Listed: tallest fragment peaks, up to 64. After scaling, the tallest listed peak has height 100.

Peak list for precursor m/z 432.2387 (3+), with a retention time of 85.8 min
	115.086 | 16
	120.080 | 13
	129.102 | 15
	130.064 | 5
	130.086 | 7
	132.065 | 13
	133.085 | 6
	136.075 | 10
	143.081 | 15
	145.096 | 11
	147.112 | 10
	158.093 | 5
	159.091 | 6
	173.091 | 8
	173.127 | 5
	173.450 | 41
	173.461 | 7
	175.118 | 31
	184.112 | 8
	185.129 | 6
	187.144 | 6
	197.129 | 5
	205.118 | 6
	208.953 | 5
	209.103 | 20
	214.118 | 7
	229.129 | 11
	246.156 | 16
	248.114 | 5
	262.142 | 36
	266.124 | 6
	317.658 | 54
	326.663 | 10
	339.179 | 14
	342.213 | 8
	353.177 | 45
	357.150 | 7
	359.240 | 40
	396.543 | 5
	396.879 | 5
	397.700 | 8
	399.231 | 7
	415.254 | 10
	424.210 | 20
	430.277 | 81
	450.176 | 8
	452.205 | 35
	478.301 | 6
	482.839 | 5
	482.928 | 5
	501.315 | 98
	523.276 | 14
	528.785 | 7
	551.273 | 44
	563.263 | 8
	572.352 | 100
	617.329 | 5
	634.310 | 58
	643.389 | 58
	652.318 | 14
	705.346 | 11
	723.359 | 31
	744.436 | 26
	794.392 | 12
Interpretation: HAGWVTAAAALAR (0.99)
Modifications: none
Chemical formula: C58H91N19O15
Theoretical neutral mass: 1293.6942 Da
Matched intensity: 76%
Cleavages seen: 11 of 12
From protein: Pyrophosphate--fructose 6-phosphate 1-phosphotransferase (pfp, C0D566)
Residues: 190-202
Ion assignments:
115.086: internal AA-28
143.081: internal AA
145.096: internal TA-28
158.093: y1-17
159.091: Imm-W
173.091: internal TA
175.118: y1
185.129: internal AL
209.103: b2
214.118: internal AAA
229.129: y2-17
246.156: y2
248.114: b3-18
266.124: b3
317.658: b6-18^2
326.663: b6^2
342.213: y3-17
353.177: b7-18^2
359.240: y3
397.700: b8^2
424.210: b9-18^2
430.277: y4
452.205: b4
501.315: y5
523.276: a5
551.273: b5
572.352: y6
634.310: b6-18
643.389: y7
652.318: b6
705.346: b7-18
723.359: b7
744.436: y8
794.392: b8

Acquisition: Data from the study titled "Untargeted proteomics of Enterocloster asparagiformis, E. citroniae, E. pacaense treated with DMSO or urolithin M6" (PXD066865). Experimental condition: material: cell lysate; treatment: vehicle (DMSO); time: 4 h. The protease used was trypsin. For these measurements the instrument was Orbitrap Fusion.